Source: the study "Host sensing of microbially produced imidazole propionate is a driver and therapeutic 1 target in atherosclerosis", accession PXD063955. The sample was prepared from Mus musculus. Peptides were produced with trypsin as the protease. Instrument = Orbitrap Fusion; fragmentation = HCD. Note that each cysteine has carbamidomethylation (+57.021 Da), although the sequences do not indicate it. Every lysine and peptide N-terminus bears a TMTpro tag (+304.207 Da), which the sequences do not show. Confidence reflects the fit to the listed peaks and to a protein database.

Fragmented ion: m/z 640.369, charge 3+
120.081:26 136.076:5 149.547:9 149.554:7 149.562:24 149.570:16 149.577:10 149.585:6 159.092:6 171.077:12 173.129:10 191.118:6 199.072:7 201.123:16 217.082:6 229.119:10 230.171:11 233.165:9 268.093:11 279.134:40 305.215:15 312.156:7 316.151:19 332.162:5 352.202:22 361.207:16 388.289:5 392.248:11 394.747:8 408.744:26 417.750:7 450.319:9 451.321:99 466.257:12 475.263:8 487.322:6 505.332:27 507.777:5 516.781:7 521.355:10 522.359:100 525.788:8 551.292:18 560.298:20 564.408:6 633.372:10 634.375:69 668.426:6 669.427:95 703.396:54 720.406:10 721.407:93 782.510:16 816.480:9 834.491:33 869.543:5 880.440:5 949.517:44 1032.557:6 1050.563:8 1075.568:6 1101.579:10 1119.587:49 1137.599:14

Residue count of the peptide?
12 residues long.

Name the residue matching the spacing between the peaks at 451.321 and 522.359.
Delta = 71.038; match: alanine (A) (residue mass 71.037).

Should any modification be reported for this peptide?
No, none to report.

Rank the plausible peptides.
SLESLDTSLFAK (0.99)

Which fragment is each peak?
m/z 120.081: F immonium
m/z 173.129: internal-SL-CO
m/z 199.072: internal-ES-H2O
m/z 201.123: internal-SL
m/z 217.082: internal-ES
m/z 229.119: internal-LD
m/z 305.215: tag ion
m/z 316.151: internal-SLD
m/z 392.248: b1
m/z 451.321: y1
m/z 487.322: b2-H2O
m/z 505.332: b2
m/z 522.359: y2
m/z 634.375: b3
m/z 669.427: y3
m/z 703.396: b4-H2O
m/z 721.407: b4
m/z 782.510: y4
m/z 816.480: b5-H2O
m/z 834.491: b5
m/z 869.543: y5
m/z 949.517: b6
m/z 1032.557: b7-H2O
m/z 1050.563: b7
m/z 1119.587: b8-H2O
m/z 1137.599: b8

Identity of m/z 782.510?
The peak at m/z 782.510 belongs to y4, i.e. the last 4 residues (LFAK), charge 1+.

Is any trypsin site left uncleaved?
No.

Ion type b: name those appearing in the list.
b1, b2, b3, b4, b5, b6, b7 and b8.

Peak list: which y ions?
y1, y2, y3, y4 and y5.